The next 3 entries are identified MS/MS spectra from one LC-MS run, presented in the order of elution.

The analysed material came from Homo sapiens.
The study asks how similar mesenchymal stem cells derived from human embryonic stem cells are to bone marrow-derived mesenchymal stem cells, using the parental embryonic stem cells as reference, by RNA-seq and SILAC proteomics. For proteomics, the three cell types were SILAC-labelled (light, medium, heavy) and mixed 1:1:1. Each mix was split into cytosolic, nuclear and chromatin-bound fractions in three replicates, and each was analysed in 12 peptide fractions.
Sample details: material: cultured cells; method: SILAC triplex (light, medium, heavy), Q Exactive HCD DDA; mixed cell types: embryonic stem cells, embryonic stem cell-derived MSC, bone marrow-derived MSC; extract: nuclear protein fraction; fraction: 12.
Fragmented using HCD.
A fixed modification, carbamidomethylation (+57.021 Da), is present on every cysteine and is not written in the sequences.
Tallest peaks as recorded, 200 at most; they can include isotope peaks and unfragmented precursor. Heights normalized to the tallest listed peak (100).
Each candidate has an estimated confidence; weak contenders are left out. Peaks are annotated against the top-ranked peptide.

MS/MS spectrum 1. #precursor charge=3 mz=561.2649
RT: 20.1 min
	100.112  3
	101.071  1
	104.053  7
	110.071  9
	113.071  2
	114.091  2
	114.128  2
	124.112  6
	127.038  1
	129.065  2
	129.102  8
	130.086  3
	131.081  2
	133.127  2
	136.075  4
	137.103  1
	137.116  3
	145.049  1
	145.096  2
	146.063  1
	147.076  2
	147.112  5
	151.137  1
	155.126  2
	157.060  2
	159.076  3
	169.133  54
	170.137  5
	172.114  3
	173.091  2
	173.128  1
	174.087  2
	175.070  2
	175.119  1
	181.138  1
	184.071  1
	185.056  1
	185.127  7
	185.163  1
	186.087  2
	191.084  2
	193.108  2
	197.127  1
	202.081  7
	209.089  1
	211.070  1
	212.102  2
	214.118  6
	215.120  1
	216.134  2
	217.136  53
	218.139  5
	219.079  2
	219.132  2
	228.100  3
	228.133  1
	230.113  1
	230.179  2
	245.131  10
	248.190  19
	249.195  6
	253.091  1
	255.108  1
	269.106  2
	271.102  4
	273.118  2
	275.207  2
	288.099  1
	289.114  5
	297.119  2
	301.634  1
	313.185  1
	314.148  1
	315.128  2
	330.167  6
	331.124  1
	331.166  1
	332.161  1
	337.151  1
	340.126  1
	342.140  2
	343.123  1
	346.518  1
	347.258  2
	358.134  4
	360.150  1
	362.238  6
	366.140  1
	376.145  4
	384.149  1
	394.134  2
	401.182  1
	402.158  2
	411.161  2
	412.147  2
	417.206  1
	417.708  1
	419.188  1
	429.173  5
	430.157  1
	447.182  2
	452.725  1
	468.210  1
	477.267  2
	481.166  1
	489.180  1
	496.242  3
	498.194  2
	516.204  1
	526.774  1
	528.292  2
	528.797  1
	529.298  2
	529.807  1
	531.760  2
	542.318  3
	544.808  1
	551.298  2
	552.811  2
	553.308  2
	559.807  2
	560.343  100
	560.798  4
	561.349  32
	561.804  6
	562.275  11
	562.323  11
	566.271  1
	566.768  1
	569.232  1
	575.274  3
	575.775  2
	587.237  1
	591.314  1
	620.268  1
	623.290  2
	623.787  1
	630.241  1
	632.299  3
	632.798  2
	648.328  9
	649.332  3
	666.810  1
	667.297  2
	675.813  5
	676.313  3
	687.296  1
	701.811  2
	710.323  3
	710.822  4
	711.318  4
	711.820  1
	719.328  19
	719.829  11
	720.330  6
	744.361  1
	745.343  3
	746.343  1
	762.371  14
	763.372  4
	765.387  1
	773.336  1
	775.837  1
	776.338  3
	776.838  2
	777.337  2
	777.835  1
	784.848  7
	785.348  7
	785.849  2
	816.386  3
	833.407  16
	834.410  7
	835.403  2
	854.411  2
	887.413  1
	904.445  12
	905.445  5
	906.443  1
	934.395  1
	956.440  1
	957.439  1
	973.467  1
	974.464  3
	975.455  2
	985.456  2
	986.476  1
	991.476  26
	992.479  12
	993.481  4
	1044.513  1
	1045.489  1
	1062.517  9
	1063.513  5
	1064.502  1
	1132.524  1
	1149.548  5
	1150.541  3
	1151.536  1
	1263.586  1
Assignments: M immonium 104.053 | y1-H2O 129.102 | y1-NH3 130.086 | internal-SA-CO 131.081 | internal-SS-CO 147.076 | y1 147.112 | internal-SS-H2O 157.060 | internal-SA 159.076 | internal-SN-CO 174.087 | internal-SS 175.070 | internal-SN-H2O 184.071 | internal-AN 186.087 | internal-MS-CO 191.084 | internal-SN 202.081 | internal-ASA-H2O 212.102 | internal-SK 216.134 | a2 217.136 | a2 isotope 218.139 | internal-MS 219.079 | internal-ASA 230.113 | b2 245.131 | internal-NSA-H2O 255.108 | internal-SSN-H2O 271.102 | internal-NSA 273.118 | y2 275.207 | internal-SSN 289.114 | b3 332.161 | internal-SNSA 360.150 | y3 362.238 | internal-SSNS 376.145 | b4-H2O 401.182 | y8++ 417.206 | y8++ isotope 417.708 | y9++ 452.725 | y4 477.267 | y10++ 496.242 | y11++ 531.760 | y12-H2O++ 566.271 | y12-H2O++ isotope 566.768 | y12++ 575.274 | y12++ isotope 575.775 | b6 620.268 | y13-H2O++ 623.290 | y13-H2O++ isotope 623.787 | y13++ 632.299 | y13++ isotope 632.798 | y6 648.328 | y6 isotope 649.332 | y14-H2O++ 666.810 | y14-NH3++ 667.297 | y14++ 675.813 | y14++ isotope 676.313 | y15-H2O++ 710.323 | y15-NH3++ 710.822 | y15-NH3++ isotope 711.318 | y15-NH3++ 2nd isotope 711.820 | y15++ 719.328 | y15++ isotope 719.829 | y15++ 2nd isotope 720.330 | y7-H2O 744.361 | y7-NH3 745.343 | y7-NH3 isotope 746.343 | y7 762.371 | y7 isotope 763.372 | y16-H2O++ 775.837 | y16-NH3++ 776.338 | y16-NH3++ isotope 776.838 | y16-NH3++ 2nd isotope 777.337 | y16-NH3++ 3rd isotope 777.835 | y16++ 784.848 | y16++ isotope 785.348 | y16++ 2nd isotope 785.849 | y8-NH3 816.386 | y8 833.407 | y8 isotope 834.410 | y9-NH3 887.413 | y9 904.445 | y9 isotope 905.445 | y9 2nd isotope 906.443 | y10-H2O 973.467 | y10 991.476 | y10 isotope 992.479 | y10 2nd isotope 993.481 | y11-NH3 1045.489 | y11 1062.517 | y11 isotope 1063.513 | y12-NH3 1132.524 | y12 1149.548 | y13 1263.586
Sequences that fit:
* IMSSNSASAANGNDSKK (0.99)

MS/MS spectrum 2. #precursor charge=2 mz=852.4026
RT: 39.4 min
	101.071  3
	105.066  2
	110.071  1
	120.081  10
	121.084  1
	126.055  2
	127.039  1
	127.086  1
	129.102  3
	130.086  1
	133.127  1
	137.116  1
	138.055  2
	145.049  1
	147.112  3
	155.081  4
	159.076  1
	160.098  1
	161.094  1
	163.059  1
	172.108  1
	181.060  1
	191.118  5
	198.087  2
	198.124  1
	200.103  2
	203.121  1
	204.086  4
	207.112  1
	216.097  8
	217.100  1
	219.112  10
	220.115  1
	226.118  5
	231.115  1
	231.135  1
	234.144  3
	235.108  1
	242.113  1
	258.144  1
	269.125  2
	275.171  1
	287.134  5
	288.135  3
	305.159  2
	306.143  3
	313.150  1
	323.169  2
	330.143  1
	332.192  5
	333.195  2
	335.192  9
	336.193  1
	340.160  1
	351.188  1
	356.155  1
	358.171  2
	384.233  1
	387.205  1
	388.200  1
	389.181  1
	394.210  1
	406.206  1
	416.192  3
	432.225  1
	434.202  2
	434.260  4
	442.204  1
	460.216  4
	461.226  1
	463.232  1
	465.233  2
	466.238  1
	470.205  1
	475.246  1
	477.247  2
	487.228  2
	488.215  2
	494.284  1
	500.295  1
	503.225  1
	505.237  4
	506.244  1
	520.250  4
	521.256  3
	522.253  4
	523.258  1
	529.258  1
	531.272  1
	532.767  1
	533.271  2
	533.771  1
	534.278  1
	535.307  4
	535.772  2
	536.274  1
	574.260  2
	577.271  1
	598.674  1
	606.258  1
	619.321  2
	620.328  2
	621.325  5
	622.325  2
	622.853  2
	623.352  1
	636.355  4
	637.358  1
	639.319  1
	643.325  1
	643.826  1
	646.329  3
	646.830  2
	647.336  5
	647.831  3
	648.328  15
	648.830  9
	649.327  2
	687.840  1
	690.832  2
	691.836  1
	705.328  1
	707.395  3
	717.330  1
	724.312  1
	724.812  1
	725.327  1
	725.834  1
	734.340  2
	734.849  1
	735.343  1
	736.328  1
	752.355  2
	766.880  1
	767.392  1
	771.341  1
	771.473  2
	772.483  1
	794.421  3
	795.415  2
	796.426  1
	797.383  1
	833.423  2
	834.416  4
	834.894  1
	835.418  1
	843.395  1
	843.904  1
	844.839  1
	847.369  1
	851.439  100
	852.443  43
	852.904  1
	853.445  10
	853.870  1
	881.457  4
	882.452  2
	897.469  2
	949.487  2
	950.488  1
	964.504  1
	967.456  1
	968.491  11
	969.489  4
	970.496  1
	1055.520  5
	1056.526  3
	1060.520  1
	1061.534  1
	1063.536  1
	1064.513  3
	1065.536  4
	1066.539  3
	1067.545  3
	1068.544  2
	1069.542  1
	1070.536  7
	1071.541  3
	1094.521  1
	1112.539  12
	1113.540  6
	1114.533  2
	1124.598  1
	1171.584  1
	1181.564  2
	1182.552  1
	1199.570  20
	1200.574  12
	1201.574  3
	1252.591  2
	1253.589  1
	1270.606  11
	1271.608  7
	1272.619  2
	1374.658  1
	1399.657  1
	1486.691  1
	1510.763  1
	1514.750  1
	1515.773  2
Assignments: Q immonium 101.071 | F immonium 120.081 | F immonium isotope 121.084 | y1-H2O 129.102 | y1-NH3 130.086 | y1 147.112 | internal-AS 159.076 | internal-QA-CO 172.108 | a2 191.118 | internal-SQ-H2O 198.087 | internal-QA 200.103 | internal-SQ 216.097 | internal-SQ isotope 217.100 | b2 219.112 | b2 isotope 220.115 | y2 234.144 | internal-ASQ-H2O 269.125 | internal-ASQ 287.134 | b3 306.143 | y3 335.192 | y3 isotope 336.193 | internal-ASQA 358.171 | a4 406.206 | b4-H2O 416.192 | y9-H2O++ 432.225 | b4 434.202 | y4 434.260 | a5 477.247 | b5-H2O 487.228 | b5-NH3 488.215 | b5 505.237 | b5 isotope 506.244 | y5 535.307 | b6-H2O 574.260 | y6-NH3 619.321 | y6 636.355 | y6 isotope 637.358 | y15-H2O++ 690.832 | y7 707.395 | y16-H2O++ 734.340 | b8 736.328 | y8 794.421 | precursor-H2O++ 843.395 | y9 881.457 | y10 968.491 | y10 isotope 969.489 | y10 2nd isotope 970.496 | y11 1055.520 | y11 isotope 1056.526 | y12-H2O 1094.521 | y12 1112.539 | y12 isotope 1113.540 | y13-H2O 1181.564 | y13-NH3 1182.552 | y13 1199.570 | y13 isotope 1200.574 | y13 2nd isotope 1201.574 | y14-H2O 1252.591 | y14-H2O isotope 1253.589 | y14 1270.606 | y14 isotope 1271.608 | y14 2nd isotope 1272.619
Sequences that fit:
* FASQASGSSSSATTVTSK (0.99)

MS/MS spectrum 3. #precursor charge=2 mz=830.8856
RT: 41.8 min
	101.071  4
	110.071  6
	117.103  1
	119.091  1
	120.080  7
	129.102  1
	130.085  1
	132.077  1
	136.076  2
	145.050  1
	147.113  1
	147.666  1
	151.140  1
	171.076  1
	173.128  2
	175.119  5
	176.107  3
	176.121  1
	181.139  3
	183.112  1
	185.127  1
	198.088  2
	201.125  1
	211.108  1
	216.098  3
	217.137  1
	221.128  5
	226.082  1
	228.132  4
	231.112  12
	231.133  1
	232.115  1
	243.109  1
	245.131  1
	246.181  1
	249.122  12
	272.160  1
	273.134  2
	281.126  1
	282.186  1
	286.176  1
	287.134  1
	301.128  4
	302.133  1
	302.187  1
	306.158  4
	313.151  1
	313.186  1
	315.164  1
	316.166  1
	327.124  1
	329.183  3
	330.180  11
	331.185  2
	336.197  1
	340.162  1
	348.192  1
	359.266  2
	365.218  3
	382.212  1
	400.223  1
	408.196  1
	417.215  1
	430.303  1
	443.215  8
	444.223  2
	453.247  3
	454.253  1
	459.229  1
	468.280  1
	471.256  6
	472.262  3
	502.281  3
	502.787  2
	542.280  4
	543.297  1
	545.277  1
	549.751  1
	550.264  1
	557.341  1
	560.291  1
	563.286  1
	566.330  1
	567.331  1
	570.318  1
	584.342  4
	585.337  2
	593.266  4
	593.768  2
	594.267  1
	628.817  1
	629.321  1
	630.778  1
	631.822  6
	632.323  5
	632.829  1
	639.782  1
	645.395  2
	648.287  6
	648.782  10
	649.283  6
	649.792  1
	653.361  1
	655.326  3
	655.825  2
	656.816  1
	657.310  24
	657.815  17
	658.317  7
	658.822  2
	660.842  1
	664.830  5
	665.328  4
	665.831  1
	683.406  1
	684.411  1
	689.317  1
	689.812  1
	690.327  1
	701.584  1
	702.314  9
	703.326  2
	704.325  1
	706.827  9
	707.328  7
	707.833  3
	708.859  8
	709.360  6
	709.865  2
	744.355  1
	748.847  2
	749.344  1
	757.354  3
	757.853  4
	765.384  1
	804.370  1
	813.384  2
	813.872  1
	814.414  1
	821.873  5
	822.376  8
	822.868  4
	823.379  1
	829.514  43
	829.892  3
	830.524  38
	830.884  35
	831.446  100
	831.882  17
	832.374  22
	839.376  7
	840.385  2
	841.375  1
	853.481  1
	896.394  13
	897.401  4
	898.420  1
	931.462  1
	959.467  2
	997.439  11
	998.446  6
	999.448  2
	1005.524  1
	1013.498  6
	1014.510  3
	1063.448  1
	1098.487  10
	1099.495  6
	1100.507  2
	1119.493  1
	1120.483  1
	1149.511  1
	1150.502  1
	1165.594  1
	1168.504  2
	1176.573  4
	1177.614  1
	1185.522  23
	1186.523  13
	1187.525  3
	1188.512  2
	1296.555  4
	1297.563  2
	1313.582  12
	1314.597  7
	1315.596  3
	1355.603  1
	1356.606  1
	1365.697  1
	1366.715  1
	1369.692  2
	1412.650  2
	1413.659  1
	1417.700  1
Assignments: Q immonium 101.071 | H immonium 110.071 | F immonium 120.080 | internal-TV-CO 173.128 | y1 175.119 | y1 isotope 176.121 | internal-TV-H2O 183.112 | internal-QS-H2O 198.088 | internal-TV 201.125 | internal-QS 216.098 | a2 221.128 | internal-VQ 228.132 | b2-H2O 231.112 | b2-H2O isotope 232.115 | b2 249.122 | y2 306.158 | internal-VQS 315.164 | internal-TVQ 329.183 | b3-H2O 330.180 | b3-H2O isotope 331.185 | b3 348.192 | y3 443.215 | b4-NH3 459.229 | y4 542.280 | b5-H2O 545.277 | y9++ 549.751 | b5 563.286 | y10++ 593.266 | y10++ isotope 593.768 | y10++ 2nd isotope 594.267 | y11-H2O++ 648.287 | y11-NH3++ 648.782 | y11-NH3++ isotope 649.283 | y5 702.314 | y12++ 706.827 | y12++ isotope 707.328 | y12++ 2nd isotope 707.833 | y13-NH3++ 748.847 | y13-NH3++ isotope 749.344 | y13++ 757.354 | y13++ isotope 757.853 | b7 765.384 | precursor-H2O++ 821.873 | precursor-NH3++ 822.376 | precursor++ 830.884 | y6 839.376 | y6 isotope 840.385 | y7 896.394 | y7 isotope 897.401 | a9 931.462 | b9 959.467 | y8 997.439 | y8 isotope 998.446 | y8 2nd isotope 999.448 | y9 1098.487 | y9 isotope 1099.495 | y9 2nd isotope 1100.507 | b10 1119.493 | y10-NH3 1168.504 | y10 1185.522 | y10 isotope 1186.523 | y10 2nd isotope 1187.525 | y11-NH3 1296.555 | y11-NH3 isotope 1297.563 | y11 1313.582 | b12 1355.603 | b12 isotope 1356.606 | y12 1412.650 | y12 isotope 1413.659
Sequences that fit:
* FTVQSTTGHCVHMR (0.99)